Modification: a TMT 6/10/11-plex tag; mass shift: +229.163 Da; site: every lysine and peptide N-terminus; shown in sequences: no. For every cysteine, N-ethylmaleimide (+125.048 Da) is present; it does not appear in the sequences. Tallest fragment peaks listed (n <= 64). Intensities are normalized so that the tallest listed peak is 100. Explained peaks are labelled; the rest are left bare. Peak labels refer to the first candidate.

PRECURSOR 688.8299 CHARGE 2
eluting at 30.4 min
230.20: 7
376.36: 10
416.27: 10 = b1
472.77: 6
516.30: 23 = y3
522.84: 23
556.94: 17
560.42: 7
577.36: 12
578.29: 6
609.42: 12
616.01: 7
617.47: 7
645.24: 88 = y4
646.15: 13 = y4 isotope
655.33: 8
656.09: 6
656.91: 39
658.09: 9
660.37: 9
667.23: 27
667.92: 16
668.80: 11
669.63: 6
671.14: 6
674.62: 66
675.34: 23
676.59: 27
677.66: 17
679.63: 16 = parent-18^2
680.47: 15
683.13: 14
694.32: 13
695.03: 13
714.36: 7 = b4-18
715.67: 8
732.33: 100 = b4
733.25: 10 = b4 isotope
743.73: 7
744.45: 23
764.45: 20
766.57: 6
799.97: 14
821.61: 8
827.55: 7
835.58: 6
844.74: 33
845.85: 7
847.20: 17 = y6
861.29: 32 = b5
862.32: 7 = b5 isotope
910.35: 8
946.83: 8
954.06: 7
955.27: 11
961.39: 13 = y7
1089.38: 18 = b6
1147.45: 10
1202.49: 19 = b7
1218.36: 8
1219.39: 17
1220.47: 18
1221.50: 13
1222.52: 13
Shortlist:
  WNSDECLR | 99%
Mods: only the fixed ones
Chemical formula: C56[13C]4H90N15[15N]O19S
Calculated mass: 1375.6393 Da
Precursor error: +4.3 ppm
Intensity explained: 35%
Protein: Bone morphogenetic protein receptor type-1A (Bmpr1a, P36895)
Residues: 487-494
Protein's organism: Mus musculus
Stretches of unproven order: S3-D4

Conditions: This sample is of Mus musculus origin. Digested with trypsin. Recorded with CID fragmentation (instrument: LTQ Orbitrap Velos). Expect fragment mass errors of up to 0.5 m/z.